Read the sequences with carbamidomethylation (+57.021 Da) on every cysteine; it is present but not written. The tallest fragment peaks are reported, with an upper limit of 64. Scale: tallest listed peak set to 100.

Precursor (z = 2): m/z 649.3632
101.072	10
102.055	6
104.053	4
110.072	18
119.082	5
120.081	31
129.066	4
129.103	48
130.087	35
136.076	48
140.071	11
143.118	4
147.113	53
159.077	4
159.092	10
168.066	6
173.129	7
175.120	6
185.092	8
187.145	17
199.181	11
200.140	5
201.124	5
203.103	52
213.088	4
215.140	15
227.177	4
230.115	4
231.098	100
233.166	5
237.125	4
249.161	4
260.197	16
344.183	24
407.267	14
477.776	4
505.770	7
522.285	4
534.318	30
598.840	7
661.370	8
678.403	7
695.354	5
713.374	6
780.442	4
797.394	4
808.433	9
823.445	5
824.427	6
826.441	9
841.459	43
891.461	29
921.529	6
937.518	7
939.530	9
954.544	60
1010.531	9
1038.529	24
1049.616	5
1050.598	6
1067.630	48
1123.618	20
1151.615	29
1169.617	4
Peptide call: TEIIYRDFLK
Match confidence: high, 99%
Modified residues: none
Peaks accounted for: imm(E) at 102.055, imm(F) at 120.081, y1-H2O+ at 129.103, y1-NH3+ at 130.087, imm(Y) at 136.076, y1+ at 147.113, internal-II-CO at 199.181, a2+ at 203.103, b2-H2O+ at 213.088, internal-II at 227.177, b2+ at 231.098, y2+ at 260.197, b3+ at 344.183, y3+ at 407.267, y7++ at 477.776, y8++ at 534.318, y9++ at 598.840, y5-NH3+ at 661.370, y5+ at 678.403, y6-H2O+ at 823.445, y6-NH3+ at 824.427, y6+ at 841.459, b7+ at 891.461, y7-NH3+ at 937.518, y7+ at 954.544, a8+ at 1010.531, b8+ at 1038.529, y8-H2O+ at 1049.616, y8-NH3+ at 1050.598, y8+ at 1067.630, a9+ at 1123.618, b9+ at 1151.615

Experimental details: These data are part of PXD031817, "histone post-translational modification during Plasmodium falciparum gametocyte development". The sample under study is from Plasmodium falciparum 3D7. The study characterizes histone post-translational modifications in Plasmodium falciparum gametocytes across development. Histones were extracted from early (day 4, stage II), middle (day 8, stage III-IV) and late (day 12, stage V) gametocytes and analysed by mass spectrometry. Recorded for this sample: strain: 3D7; material: gametocytes; extract: acid-extracted histones, in-gel digest. Peptides were generated by digestion with trypsin. The experiment used Q Exactive Plus as its mass spectrometer.